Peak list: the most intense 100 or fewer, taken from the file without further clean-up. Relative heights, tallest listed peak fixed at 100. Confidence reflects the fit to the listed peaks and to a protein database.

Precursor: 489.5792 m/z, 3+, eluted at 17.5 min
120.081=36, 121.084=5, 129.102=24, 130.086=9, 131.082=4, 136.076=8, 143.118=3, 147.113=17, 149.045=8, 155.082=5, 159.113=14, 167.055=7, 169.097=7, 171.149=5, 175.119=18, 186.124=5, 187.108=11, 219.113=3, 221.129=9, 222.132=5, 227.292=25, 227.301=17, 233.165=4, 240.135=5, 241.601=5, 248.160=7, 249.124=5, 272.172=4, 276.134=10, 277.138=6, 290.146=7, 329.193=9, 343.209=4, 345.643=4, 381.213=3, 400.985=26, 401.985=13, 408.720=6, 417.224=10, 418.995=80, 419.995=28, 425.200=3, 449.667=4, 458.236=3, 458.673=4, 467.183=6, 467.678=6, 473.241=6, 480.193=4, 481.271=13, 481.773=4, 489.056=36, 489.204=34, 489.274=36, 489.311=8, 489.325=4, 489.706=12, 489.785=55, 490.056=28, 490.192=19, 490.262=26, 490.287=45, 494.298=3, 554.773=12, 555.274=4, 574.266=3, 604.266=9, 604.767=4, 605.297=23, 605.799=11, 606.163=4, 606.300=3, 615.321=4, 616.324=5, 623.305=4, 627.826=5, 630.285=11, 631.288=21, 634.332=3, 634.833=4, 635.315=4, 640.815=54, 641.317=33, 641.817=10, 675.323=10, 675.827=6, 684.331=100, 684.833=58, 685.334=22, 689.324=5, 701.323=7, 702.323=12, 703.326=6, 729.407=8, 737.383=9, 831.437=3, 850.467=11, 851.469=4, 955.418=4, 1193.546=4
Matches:
  VSATYELQREDR: 0.99
PTMs: none; Chemical formula: C61H99N19O23; Monoisotopic mass: 1465.7161 Da; Bonds covered: 8 of 11; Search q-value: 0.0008; From protein: Apolipoprotein B-100 (APOB, P04114); Precursor neutral mass: 1465.716 Da; Order not shown by the fragments: L7-E10
Identified fragments: [(175.12, "y(1)"), (290.15, "y(2)"), (408.72, "y(6)(2+)"), (473.24, "y(7)(2+)"), (554.77, "y(8)(2+)"), (605.30, "y(9)(2+)"), (640.82, "y(10)(2+)"), (684.33, "y(11)(2+)"), (187.11, "b(2)"), (675.32, "y(11)-H2O(2+)"), (169.10, "b(2)-H2O"), (240.14, "b(3)-H2O"), (159.11, "a(2)"), (136.08, "imm. Y"), (555.27, "y(8)(2+)+i"), (605.80, "y(9)(2+)+i"), (606.30, "y(9)(2+)+2i"), (641.32, "y(10)(2+)+i"), (641.82, "y(10)(2+)+2i"), (675.83, "y(11)-H2O(2+)+i"), (684.83, "y(11)(2+)+i"), (685.33, "y(11)(2+)+2i")]

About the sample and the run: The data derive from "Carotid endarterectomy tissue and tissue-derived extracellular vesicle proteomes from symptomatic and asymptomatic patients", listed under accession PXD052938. Sample source (organism): Homo sapiens. Tissue was pulverised and extracted in RIPA buffer. EVs were isolated by collagenase digestion, size exclusion chromatography and density gradient ultracentrifugation. Digestion used the PreOmics iST kit (Lys-C/trypsin). Label-free LC-MS/MS was run on an Orbitrap Exploris 480. The peptides come from proteins digested with trypsin. Mass spectrometer Orbitrap Exploris 480, fragmentation HCD.